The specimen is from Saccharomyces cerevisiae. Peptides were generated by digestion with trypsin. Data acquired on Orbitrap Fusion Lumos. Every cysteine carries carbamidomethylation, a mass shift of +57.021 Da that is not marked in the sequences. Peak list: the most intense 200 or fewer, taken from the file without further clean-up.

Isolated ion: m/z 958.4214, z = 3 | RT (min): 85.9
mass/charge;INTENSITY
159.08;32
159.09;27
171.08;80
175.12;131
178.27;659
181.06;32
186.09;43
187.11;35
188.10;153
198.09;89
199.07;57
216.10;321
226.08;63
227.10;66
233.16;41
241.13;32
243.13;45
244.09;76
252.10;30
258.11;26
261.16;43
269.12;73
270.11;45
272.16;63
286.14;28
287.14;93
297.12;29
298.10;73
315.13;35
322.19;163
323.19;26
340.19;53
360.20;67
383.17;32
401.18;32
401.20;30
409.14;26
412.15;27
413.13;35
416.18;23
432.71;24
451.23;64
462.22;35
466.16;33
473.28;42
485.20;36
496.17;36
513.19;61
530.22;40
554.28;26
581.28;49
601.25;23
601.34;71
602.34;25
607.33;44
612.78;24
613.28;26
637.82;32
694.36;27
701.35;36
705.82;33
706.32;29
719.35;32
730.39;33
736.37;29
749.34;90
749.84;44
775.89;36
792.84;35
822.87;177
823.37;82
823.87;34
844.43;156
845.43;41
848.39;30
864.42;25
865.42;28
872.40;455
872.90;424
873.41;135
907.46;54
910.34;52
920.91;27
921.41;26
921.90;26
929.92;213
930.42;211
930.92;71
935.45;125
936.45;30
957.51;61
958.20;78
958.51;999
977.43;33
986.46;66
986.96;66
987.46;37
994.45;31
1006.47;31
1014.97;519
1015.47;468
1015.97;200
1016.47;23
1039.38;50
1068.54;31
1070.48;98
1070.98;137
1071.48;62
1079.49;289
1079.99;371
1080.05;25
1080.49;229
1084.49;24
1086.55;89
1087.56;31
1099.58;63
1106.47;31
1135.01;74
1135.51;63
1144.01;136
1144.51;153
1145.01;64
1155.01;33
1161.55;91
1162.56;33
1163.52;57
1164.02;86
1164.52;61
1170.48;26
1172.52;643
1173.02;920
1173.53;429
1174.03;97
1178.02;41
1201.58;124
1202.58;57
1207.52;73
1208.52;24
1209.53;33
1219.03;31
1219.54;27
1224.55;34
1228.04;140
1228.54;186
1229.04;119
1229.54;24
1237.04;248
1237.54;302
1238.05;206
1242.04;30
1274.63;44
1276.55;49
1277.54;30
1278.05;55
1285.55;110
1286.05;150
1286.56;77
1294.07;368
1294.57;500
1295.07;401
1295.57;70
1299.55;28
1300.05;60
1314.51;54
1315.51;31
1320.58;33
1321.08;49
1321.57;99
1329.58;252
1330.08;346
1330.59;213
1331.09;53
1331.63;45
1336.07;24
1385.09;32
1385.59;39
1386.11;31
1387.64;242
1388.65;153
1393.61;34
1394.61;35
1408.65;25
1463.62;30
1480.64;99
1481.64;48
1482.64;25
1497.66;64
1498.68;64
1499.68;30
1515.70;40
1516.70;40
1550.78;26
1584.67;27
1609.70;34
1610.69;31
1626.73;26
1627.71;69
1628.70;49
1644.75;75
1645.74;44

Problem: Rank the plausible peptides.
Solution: NTANEGEEGLDVFSWTEEEEREFR - 99%

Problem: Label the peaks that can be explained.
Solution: 159.09 Imm-W, 175.12 y1+, 186.09 internal-AN, 188.10 a2+, 198.09 b2-H2O+, 199.07 b2-NH3+, 216.10 b2+, 226.08 internal-NE-H2O, 244.09 internal-NE, 269.12 b3-H2O+, 270.11 b3-NH3+, 286.14 internal-GLD, 287.14 b3+, 297.12 internal-ANE-H2O, 315.13 internal-ANE, 322.19 y2+, 323.19 y2+ isotope, 383.17 b4-H2O+, 401.18 b4+, 416.18 internal-TANE, 451.23 y3+, 513.19 b5-NH3+, 530.22 b5+, 607.33 y4+, 612.78 y9++, 613.28 y9++ isotope, 705.82 y10++, 706.32 y10++ isotope, 719.35 y5-NH3+, 736.37 y5+, 749.34 y11++, 749.84 y11++ isotope, 822.87 y12++, 823.37 y12++ isotope, 823.87 y12++ 2nd isotope, 848.39 y6-NH3+, 865.42 y6+, 872.40 y13++, 872.90 y13++ isotope, 873.41 y13++ 2nd isotope, 920.91 y14-H2O++, 921.41 y14-H2O++ isotope, 921.90 y14-H2O++ 2nd isotope, 929.92 y14++, 930.42 y14++ isotope, 930.92 y14++ 2nd isotope, 977.43 y7-NH3+, 986.46 y15++, 986.96 y15++ isotope, 987.46 y15++ 2nd isotope, 994.45 y7+, 1006.47 y16-NH3++, 1014.97 y16++, 1015.47 y16++ isotope, 1015.97 y16++ 2nd isotope, 1016.47 y16++ 3rd isotope, 1070.48 y17-H2O++, 1070.98 y17-H2O++ isotope, 1071.48 y17-H2O++ 2nd isotope, 1079.49 y17++, 1079.99 y17++ isotope, 1080.49 y17++ 2nd isotope, 1106.47 y8-NH3+, 1135.01 y18-H2O++, 1135.51 y18-H2O++ isotope, 1144.01 y18++, 1144.51 y18++ isotope, 1145.01 y18++ 2nd isotope, 1163.52 y19-H2O++, 1164.02 y19-H2O++ isotope, 1164.52 y19-H2O++ 2nd isotope, 1172.52 y19++, 1173.02 y19++ isotope, 1173.53 y19++ 2nd isotope, 1174.03 y19++ 3rd isotope, 1207.52 y9-NH3+, 1208.52 y9-NH3+ isotope, 1209.53 y9-NH3+ 2nd isotope, 1224.55 y9+, 1228.04 y20-H2O++, 1228.54 y20-H2O++ isotope, 1229.04 y20-H2O++ 2nd isotope, 1229.54 y20-H2O++ 3rd isotope, 1237.04 y20++, 1237.54 y20++ isotope, 1238.05 y20++ 2nd isotope, 1276.55 b22++, 1285.55 y21-NH3++, 1286.05 y21-NH3++ isotope, 1286.56 y21-NH3++ 2nd isotope, 1294.07 y21++, 1294.57 y21++ isotope, 1295.07 y21++ 2nd isotope, 1295.57 y21++ 3rd isotope, 1320.58 y22-H2O++, 1321.08 y22-H2O++ isotope, 1321.57 y22-H2O++ 2nd isotope, 1329.58 y22++, 1330.08 y22++ isotope, 1330.59 y22++ 2nd isotope, 1331.09 y22++ 3rd isotope, 1393.61 y10-NH3+, 1394.61 y10-NH3+ isotope, 1463.62 b14+, 1480.64 y11-NH3+, 1481.64 y11-NH3+ isotope, 1482.64 y11-NH3+ 2nd isotope, 1497.66 y11+, 1498.68 y11+ isotope, 1499.68 y11+ 2nd isotope, 1626.73 y12-H2O+, 1627.71 y12-NH3+, 1628.70 y12-NH3+ isotope

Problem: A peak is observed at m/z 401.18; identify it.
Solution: m/z 401.18 is assigned as b4+, that is, the first 4 residues (NTAN), charge 1+.

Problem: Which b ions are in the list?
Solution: b2, b3, b4, b5, b14 and b22.

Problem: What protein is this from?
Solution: DNA replication licensing factor MCM2 (MCM2, P29469), residues 462 to 485.